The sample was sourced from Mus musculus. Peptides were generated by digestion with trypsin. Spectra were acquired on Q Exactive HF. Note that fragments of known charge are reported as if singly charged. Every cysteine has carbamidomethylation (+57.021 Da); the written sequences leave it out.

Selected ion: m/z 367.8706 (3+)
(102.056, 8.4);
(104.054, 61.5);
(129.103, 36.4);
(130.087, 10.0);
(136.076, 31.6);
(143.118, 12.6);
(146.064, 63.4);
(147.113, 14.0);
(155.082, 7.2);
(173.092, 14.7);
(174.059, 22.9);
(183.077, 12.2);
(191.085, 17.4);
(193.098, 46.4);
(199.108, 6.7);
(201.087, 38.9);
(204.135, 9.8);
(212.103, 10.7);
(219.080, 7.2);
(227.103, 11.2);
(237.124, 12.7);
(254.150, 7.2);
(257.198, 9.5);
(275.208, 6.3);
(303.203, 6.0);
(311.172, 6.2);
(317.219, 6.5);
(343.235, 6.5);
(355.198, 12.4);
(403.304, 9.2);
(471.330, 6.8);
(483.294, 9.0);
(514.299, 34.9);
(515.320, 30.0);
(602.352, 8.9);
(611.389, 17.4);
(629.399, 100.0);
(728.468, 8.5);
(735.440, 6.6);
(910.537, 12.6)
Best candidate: (ac)-MEAVPEKKK
Confidence: confident
Alternatives: none found
Chemical formula: C48H84N12O15S; Error: -0.0 ppm; Bonds covered: 6 of 8; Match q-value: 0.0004; From protein: Large ribosomal subunit protein uL30 (Rpl7, P14148); Protein's organism: Mus musculus; Precursor neutral mass: 1100.590 Da
Ions assigned:
102.056,Imm-E
104.054,Imm-M
129.103,y1-H2O
130.087,y1-NH3
146.064,a1
147.113,y1
173.092,int(EA-CO)
174.059,b1
183.077,int(EA-H2O)
199.108,int(PE-CO)
201.087,int(EA)
227.103,int(PE)
257.198,y2-H2O
275.208,y2
355.198,int(PEK)
403.304,y3
483.294,int(PEKK)
515.320,y4-NH3
611.389,y5-H2O
629.399,y5
728.468,y6
910.537,y8-H2O